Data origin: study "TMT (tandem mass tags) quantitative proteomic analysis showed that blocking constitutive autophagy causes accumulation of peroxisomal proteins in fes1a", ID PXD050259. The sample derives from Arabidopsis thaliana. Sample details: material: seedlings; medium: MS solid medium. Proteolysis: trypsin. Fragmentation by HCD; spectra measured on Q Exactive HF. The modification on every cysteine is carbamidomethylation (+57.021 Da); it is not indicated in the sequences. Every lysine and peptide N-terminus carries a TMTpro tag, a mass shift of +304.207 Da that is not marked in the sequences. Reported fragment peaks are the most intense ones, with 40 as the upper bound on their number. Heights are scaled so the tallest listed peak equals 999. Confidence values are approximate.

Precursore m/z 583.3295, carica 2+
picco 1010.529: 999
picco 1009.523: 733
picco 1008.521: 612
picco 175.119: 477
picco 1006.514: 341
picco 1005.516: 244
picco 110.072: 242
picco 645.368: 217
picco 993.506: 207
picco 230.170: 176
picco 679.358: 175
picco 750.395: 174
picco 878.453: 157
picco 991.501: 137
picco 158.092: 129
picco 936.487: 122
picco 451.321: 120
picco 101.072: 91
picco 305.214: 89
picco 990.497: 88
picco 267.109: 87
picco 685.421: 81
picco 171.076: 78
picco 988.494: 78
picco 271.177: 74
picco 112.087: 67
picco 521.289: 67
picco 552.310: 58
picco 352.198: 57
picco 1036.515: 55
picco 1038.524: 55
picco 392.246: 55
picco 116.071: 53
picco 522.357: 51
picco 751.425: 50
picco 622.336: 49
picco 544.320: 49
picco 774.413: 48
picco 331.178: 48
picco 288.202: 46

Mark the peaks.
immonium Q = 101.072, immonium R-NH3 = 112.087, y1-NH3 = 158.092, y1 = 175.119, y2-NH3 = 271.177, y2 = 288.202, intact tag = 305.214, b1 = 392.246, b2 = 521.289, y5 = 544.320, b3 = 622.336, y6 = 645.368, b4 = 679.358, b5 = 750.395, y7 = 774.413, b6 = 878.453

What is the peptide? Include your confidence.
SETGAQIR
How sure: 0.99
Other contenders: none found

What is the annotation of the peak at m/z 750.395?
The signal at m/z 750.395 is annotated b5: the first 5 residues (SETGA), charge 1+.

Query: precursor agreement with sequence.
By calculation the m/z is 583.3284, which means an error of +1.8 ppm.

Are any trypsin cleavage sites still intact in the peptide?
Count: 0.

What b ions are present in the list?
b1, b2, b3, b4, b5 and b6.